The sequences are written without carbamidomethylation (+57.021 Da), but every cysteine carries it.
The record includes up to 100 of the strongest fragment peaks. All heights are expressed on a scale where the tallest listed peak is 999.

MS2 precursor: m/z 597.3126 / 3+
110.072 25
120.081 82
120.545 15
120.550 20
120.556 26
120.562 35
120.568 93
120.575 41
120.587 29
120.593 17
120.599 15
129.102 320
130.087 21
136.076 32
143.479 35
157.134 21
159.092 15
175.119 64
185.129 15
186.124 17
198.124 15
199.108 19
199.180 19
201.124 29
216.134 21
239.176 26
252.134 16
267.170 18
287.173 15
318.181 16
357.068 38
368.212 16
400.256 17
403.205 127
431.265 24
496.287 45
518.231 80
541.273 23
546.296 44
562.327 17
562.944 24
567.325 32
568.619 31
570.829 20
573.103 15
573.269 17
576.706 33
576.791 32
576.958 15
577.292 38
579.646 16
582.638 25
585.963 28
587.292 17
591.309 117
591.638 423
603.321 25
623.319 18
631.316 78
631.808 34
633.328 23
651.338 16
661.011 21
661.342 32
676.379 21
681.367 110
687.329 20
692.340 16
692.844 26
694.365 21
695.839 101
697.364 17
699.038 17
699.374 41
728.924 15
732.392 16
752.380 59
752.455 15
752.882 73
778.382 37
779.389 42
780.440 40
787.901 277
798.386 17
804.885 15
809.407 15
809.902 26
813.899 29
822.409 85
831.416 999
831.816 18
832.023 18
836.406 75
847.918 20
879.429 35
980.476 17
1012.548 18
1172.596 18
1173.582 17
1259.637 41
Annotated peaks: no assignments
Best match: no confident match

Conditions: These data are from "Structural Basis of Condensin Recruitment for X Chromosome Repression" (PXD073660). Species sampled: Caenorhabditis elegans. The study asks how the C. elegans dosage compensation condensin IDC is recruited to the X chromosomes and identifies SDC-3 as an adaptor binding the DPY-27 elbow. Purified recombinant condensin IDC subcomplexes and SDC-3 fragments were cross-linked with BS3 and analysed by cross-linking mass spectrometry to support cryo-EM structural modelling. Digested with trypsin. Analysis was carried out on Orbitrap Ascend.